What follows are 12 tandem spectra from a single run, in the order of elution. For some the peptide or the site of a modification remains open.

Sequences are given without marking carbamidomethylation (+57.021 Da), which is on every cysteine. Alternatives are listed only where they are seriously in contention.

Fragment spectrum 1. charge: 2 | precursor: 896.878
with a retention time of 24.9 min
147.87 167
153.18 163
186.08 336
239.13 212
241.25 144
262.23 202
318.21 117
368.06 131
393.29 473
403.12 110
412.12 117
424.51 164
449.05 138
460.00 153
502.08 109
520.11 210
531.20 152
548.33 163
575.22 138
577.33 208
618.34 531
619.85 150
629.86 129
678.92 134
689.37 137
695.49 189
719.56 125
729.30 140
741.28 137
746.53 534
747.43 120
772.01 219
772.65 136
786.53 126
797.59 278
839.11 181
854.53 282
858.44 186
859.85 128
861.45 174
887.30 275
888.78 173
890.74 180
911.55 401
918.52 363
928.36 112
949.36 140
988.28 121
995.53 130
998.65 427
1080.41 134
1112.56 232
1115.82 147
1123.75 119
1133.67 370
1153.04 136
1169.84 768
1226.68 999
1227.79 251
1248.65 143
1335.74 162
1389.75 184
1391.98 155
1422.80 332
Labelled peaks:
262.23: y2 +SR
393.29: y3 +M
618.34: y5 +PQ
689.37: y6 +A
746.53: y7 +G
861.45: y8 +N[Deamidated]
918.52: y9 +G
460.00: y9²⁺
1133.67: y11 +SQ
1248.65: y12 +D
1335.74: y13 +S
1422.80: y14 +S
186.08: b2 +NA
729.30: b8-H2O
858.44: b9-NH3
Possible peptides:
1) NAGQSSDSQGN[Deamidated]GAPQMSR - 0.98
Intensity explained: 30% | Bonds covered: 12 of 17 | Source protein: General stress protein 26, putative (DR_1146, Q9RV83) | Species: Deinococcus radiodurans

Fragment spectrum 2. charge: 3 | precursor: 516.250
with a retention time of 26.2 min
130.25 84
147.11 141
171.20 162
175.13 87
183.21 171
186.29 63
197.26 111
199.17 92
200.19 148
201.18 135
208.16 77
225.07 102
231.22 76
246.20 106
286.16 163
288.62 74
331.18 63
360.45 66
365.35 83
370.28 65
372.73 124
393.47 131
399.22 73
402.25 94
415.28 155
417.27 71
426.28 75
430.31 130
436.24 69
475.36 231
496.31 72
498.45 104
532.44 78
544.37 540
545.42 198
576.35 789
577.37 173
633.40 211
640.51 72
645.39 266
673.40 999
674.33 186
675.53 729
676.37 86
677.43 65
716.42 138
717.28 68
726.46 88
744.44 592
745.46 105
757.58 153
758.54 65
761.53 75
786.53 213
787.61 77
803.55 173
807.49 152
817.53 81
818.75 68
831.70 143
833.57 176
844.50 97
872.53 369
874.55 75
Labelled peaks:
147.11: y1 +K
246.20: y2 +V
360.45: y3 +N
475.36: y4 +D
576.35: y5 +T
675.53: y6 +V
803.55: y7 +Q
402.25: y7²⁺
874.55: y8 +A
415.28: b3 +REE
208.16: b3²⁺
544.37: b4 +E
673.40: b5 +E
744.44: b6 +A
372.73: b6²⁺
872.53: b7 +Q
130.25: y1-NH3
786.53: y7-NH3
393.47: y7-H2O²⁺
726.46: b6-H2O
645.39: a5
545.42: b4 13C
577.37: y5 13C
674.33: b5 13C
676.37: y6 13C
745.46: b6 13C
787.61: y7-NH3 13C
Possible peptides:
1) REEEEAQVTDNVK - 0.99
Intensity explained: 64% | Bonds covered: 10 of 12 | Source protein: Ferredoxin/ferredoxin--NADP reductase, putative (DR_0496, Q9RX19) | Species: Deinococcus radiodurans

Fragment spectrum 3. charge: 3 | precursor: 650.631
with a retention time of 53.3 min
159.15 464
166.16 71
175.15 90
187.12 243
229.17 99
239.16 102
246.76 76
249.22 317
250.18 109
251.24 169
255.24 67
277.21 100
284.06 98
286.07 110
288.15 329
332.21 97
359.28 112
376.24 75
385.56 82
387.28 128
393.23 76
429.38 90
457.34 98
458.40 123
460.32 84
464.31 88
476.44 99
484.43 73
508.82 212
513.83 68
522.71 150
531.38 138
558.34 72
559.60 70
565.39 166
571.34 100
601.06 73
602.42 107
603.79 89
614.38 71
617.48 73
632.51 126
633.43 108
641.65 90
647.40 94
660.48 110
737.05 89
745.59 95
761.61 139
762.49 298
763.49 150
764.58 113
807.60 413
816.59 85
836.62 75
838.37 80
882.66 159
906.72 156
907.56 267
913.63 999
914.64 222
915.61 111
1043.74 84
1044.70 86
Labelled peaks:
166.16: b4²⁺
460.32: b5 +E
617.48: b13²⁺
602.42: b7 or y6-H2O
Possible peptides:
1) ATGTEAAGTEQSEPAQTETA - 0.35

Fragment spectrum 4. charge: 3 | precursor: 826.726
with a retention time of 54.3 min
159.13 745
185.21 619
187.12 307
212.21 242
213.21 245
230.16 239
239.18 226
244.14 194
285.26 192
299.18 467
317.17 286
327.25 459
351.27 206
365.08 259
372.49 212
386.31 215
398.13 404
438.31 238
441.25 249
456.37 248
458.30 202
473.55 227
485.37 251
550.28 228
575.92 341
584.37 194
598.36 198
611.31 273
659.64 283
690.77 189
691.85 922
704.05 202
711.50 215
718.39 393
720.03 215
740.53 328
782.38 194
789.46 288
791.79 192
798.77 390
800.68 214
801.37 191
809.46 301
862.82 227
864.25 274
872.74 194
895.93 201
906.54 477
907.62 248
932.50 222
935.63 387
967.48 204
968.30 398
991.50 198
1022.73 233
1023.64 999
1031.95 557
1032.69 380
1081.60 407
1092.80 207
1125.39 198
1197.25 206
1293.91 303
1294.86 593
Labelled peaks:
485.37: y8²⁺
789.46: y13²⁺
967.48: y17²⁺
1031.95: y18²⁺ +Q
159.13: b2 +SA
230.16: b3 +A
317.17: b4 +S
801.37: b9
386.31: y3-H2O
1022.73: y18-H2O²⁺
212.21: b3-H2O
299.18: b4-H2O
Possible peptides:
1) SAASVQGSLVM[Oxidation]HPINEYGSEEQK picked at isotope +1 - 0.80
2) SAASVQGSLVM[Oxidation]HPIN[Deamidated]EYGSEEQK - 0.10
Deamidation and a 13C precursor both add about 1 Da.
Source protein: glutaryl-CoA dehydrogenase (ETF) (DR_A0337, Q9RYH6) | Species: Deinococcus radiodurans

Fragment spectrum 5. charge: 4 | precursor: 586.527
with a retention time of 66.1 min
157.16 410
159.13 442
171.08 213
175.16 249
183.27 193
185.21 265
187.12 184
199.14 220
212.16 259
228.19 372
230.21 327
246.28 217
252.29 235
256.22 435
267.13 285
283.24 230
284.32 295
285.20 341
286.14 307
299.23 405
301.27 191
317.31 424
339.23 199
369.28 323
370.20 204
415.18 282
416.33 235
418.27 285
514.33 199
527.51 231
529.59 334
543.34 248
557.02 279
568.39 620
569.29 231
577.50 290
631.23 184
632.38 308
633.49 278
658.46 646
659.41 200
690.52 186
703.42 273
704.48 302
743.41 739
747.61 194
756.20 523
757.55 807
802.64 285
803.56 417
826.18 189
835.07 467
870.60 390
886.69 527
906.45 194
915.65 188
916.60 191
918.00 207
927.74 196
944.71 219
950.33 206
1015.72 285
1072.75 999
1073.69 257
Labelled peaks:
418.27: y4
756.20: y13²⁺
835.07: y15²⁺ +SA
870.60: y16²⁺ +A
514.33: b7-H2O
927.74: b19²⁺ or y8
159.13: immonium W
Possible peptides:
1) GASSAASAASAAIDHM[Oxidation]HDWALGTK picked at isotope +1 - 0.70

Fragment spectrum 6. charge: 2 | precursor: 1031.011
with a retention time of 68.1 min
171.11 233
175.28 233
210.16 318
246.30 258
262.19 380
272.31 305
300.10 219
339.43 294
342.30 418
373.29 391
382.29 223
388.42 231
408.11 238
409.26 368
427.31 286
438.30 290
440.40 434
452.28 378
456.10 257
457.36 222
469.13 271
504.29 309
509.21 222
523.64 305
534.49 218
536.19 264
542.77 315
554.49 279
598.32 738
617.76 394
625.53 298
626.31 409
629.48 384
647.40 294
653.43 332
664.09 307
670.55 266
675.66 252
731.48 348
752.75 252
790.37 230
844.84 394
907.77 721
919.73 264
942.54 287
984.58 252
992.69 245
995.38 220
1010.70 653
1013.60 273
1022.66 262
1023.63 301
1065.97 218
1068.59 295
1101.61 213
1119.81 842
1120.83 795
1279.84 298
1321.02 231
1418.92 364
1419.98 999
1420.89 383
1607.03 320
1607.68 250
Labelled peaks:
246.30: y2 +VK
409.26: y3 +Y
907.77: y8
1119.81: y10 +PN[Deamidated]
1418.92: y13 +PSD
1607.03: y15 +ST
171.11: b2 +LG
942.54: b10
339.43: b4-NH3
438.30: b5-NH3
625.53: b7-H2O
Possible peptides:
1) LGQGVSTPSDPN[Deamidated]GNVDIYVK - 0.95
Intensity explained: 20% | Bonds covered: 7 of 19 | Source protein: Hexagonally packed intermediate-layer surface protein (hpi, P56867) | Species: Deinococcus radiodurans

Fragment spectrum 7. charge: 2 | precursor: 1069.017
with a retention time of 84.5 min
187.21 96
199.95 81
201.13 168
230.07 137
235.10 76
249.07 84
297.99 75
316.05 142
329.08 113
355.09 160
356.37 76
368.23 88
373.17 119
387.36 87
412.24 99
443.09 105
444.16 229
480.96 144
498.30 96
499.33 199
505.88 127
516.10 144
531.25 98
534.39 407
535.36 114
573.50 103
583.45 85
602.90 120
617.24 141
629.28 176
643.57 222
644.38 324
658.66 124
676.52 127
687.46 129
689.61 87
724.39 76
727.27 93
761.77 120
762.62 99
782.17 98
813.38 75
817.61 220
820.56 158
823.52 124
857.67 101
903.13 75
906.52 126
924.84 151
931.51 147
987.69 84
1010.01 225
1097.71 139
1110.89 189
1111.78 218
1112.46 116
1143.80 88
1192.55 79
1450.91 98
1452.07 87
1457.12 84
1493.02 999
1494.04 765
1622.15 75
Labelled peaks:
534.39: y4
761.77: y7 +GAV
1110.89: y10 +TFT
1493.02: y14
316.05: b3 +EDA
516.10: b5 +EA
573.50: b6 +G
644.38: b7 +A
687.46: y6-NH3
1192.55: y11-NH3
297.99: b3-H2O
498.30: b5-H2O
724.39: b8-NH3
535.36: y4 13C
1494.04: y14 13C
Possible peptides:
1) EDAEAGAPEGVTFTGAVPYVR picked at isotope +1 - 0.90
Intensity explained: 38% | Bonds covered: 7 of 20 | Source protein: Lipopolysaccharide biosynthesis protein, putative (DR_0444, Q9RX71) | Species: Deinococcus radiodurans

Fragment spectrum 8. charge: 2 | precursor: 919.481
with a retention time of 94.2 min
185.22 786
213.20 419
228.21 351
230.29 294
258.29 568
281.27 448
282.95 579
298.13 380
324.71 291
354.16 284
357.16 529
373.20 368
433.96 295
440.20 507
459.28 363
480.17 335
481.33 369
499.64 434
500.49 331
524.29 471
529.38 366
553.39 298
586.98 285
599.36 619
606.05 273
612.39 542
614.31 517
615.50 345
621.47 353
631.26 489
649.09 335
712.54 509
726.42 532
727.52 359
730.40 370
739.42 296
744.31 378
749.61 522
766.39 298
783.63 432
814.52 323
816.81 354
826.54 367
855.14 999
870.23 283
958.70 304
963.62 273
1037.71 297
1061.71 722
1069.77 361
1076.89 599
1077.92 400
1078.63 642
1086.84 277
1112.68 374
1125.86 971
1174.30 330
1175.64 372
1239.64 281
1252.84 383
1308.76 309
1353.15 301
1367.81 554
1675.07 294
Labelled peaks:
783.63: y7
499.64: y9²⁺ +TL
1367.81: y13
599.36: b5
766.39: y7-NH3
739.42: y14-H2O²⁺
1037.71: b10-NH3
712.54: y6 or b6
1125.86: y11 or b11
Possible peptides:
1) EIVQELGATLAYGM[Oxidation]VAR picked at isotope +1 - 0.40

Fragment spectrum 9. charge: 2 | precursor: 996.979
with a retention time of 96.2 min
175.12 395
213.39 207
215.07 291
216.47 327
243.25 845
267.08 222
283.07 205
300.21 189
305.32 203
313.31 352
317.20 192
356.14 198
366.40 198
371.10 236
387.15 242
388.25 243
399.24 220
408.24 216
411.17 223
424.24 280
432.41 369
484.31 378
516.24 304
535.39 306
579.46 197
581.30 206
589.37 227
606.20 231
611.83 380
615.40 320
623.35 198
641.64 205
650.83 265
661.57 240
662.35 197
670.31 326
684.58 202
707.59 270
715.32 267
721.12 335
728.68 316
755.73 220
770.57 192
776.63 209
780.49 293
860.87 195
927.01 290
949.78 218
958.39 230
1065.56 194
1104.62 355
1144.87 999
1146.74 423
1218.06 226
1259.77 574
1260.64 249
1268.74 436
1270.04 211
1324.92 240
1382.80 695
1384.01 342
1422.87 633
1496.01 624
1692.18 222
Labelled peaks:
175.12: y1 +R
535.39: y5
1104.62: y10
399.24: b5
267.08: b4-H2O
707.59: b8-H2O
1382.80: b13-H2O
Possible peptides:
1) VGGANVLNYFTTYGGSTDR picked at isotope +1 - 0.40

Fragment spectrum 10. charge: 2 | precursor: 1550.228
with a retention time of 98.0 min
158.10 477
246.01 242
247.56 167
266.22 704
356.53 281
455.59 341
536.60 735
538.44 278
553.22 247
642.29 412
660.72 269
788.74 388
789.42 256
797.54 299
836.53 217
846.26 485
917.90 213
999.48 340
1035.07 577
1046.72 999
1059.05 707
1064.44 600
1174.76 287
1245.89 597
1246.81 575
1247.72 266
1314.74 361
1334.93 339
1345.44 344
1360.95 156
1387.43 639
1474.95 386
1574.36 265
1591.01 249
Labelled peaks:
660.72: y7
788.74: y8 +Q
917.90: y9 +E
1046.72: y10 +E
1174.76: y11 +Q
1245.89: y12 +A
1360.95: y13 +D
553.22: b5
536.60: b5-NH3
1246.81: y12 13C
Possible peptides:
1) DVLPQLTGEVDEDDVLDAQEEQAAGQSAR picked at isotope +1 - 0.90
Intensity explained: 33% | Bonds covered: 8 of 28 | Source protein: Uncharacterized protein DR_0269 (DR_0269, Q9RXP1) | Species: Deinococcus radiodurans

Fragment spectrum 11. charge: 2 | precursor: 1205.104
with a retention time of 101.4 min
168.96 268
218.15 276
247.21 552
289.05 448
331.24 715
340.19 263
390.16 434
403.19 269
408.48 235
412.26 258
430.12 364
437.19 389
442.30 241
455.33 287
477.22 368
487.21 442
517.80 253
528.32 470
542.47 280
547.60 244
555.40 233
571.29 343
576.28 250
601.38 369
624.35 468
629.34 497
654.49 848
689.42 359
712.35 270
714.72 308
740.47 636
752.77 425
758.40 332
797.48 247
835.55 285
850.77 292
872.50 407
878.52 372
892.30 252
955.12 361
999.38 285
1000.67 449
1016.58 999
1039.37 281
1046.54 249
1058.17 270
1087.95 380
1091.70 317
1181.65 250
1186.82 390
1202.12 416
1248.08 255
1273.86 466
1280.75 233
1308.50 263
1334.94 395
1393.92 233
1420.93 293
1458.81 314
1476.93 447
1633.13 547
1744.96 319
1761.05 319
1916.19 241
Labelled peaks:
218.15: y2 +AK
331.24: y3 +L
430.12: y4 +V
629.34: y6 +AQ
1016.58: y10
1087.95: y11 +A
1476.93: y14 +EFI
1633.13: y16 +GV
390.16: b3 +M[Oxidation]IE
477.22: b4 +S
412.26: y4-H2O
758.40: b7-H2O
Possible peptides:
1) M[Oxidation]IESGLEGVEFIAGNTDAQVLAK picked at isotope +1 - 0.90
Intensity explained: 24% | Bonds covered: 10 of 22 | Source protein: Cell division protein FtsZ (ftsZ, Q9RWN5) | Species: Deinococcus radiodurans

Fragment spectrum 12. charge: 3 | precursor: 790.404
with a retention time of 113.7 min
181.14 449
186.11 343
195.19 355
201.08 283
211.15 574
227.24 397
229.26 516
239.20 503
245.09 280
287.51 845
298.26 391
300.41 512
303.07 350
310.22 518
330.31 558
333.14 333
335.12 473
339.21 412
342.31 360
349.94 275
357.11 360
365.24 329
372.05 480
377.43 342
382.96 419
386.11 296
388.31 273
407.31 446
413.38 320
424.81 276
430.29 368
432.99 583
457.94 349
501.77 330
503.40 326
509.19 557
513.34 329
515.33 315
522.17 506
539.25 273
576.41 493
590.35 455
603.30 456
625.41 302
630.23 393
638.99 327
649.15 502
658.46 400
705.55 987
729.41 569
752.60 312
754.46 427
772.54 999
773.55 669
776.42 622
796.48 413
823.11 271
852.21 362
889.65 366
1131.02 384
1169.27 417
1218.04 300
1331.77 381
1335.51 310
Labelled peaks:
303.07: y3 +GAR
590.35: y6 +ASE
705.55: y7 +D
776.42: y8 +A
889.65: y9 +L
342.31: b3 +NVQ
349.94: b7²⁺
649.15: b13²⁺
186.11: a2
Possible peptides:
1) NVQVAEGEVIEAGALLADASEGAR - 0.90
Intensity explained: 16% | Bonds covered: 8 of 23 | Source protein: DNA-directed RNA polymerase subunit beta' (rpoC, Q9RVW0) | Species: Deinococcus radiodurans

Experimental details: The biological material was derived from Deinococcus radiodurans R1 = ATCC 13939 = DSM 20539. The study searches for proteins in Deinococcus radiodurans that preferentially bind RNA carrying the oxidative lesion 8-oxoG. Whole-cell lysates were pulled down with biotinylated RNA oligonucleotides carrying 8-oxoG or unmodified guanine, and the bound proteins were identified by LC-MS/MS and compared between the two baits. The sample: strain: R1 (ATCC 13939); material: whole-cell lysate; genotype: wild type; treatment: 8-oxoG-modified RNA bait; medium: TGY; time: harvested at OD600 0.8; extract: RNA affinity pull-down eluate. Protein cleavage by trypsin. Fragmentation type: HCD. Low-resolution MS/MS; allow 0.5 m/z on fragment masses.